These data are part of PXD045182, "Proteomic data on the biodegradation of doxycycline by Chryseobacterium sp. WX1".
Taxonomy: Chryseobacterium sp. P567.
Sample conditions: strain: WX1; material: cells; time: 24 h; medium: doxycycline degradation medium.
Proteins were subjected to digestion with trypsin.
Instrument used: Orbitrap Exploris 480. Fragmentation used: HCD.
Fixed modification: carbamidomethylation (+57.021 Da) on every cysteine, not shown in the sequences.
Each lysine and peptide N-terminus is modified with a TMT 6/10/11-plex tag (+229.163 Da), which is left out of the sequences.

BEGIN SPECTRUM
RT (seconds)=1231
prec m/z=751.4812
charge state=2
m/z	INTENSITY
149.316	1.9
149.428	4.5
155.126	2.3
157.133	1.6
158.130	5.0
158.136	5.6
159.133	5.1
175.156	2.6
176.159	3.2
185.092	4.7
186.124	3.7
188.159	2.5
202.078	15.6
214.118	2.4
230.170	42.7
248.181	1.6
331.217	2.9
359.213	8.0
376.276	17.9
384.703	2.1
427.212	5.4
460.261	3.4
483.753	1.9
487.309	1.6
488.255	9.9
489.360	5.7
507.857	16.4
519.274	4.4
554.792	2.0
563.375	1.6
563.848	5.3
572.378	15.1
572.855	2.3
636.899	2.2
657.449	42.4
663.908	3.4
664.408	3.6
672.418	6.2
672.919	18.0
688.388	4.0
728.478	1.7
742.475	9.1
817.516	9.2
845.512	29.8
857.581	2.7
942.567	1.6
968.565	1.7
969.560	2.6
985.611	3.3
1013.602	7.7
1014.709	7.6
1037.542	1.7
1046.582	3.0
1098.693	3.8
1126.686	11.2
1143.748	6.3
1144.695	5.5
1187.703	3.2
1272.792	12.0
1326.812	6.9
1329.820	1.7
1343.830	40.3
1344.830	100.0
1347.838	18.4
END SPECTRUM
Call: EEKPALK
Assignment confidence: secure
Modified residues: only the fixed ones
Theoretical neutral mass: 1500.9484 Da
Matched intensity: 45%
Precursor neutral mass: 1500.948 Da
Marked peaks:
230.170	cleaved tag
331.217	a1
359.213	b1
376.276	y1
460.261	a2
488.255	b2
489.360	y2
507.857	y5++
563.375	y6-H2O++
563.848	b6++
572.378	y6++
657.449	y4
742.475	prec-H2O++
817.516	a3
845.512	b3
942.567	b4
985.611	a5
1013.602	b5
1014.709	y5
1098.693	a6
1126.686	b6
1143.748	y6